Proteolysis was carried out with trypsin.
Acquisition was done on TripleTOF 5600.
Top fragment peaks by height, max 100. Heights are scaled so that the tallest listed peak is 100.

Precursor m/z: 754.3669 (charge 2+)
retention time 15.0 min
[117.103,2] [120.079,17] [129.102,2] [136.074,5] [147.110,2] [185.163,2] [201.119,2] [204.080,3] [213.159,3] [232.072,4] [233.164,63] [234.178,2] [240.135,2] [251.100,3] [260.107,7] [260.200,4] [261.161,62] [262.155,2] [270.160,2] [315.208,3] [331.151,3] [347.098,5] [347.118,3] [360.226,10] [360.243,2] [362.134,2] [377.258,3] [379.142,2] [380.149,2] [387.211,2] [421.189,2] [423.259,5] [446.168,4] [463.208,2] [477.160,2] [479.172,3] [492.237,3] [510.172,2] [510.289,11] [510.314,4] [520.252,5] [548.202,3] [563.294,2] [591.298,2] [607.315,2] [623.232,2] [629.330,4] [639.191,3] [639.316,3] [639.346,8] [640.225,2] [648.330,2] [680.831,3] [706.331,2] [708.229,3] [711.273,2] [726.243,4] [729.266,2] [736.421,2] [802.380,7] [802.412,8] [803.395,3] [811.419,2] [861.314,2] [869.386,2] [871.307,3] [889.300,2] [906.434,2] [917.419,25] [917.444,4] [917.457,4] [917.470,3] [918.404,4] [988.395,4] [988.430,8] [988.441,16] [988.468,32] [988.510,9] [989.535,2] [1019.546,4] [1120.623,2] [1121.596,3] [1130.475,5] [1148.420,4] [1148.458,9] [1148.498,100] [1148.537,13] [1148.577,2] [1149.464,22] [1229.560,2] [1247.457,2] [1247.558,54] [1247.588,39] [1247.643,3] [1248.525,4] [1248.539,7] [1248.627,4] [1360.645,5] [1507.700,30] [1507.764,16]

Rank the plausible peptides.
{"FLVC(cam)ADYESYIK": "99%"}

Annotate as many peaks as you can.
260.200 y2
423.259 y3
510.289 y4
639.346 y5
802.412 y6
917.419 y7
988.468 y8
1148.498 y9
1247.558 y10
1360.645 y11
680.831 y11++
261.161 b2
360.226 b3
520.252 b4
591.298 b5
706.331 b6
869.386 b7
1248.525 b10
129.102 y1-H2O
1130.475 y9-H2O
1229.560 y10-H2O
233.164 a2
185.163 int(LV-CO)
213.159 int(LV)
260.107 int(VC(cam))
362.134 int(YES-H2O)
380.149 int(YES)
120.079 imm(F)
136.074 imm(Y)

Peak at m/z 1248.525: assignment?
What appears at m/z 1248.525 is b10, namely the first 10 residues (FLVCADYESY), charge 1+.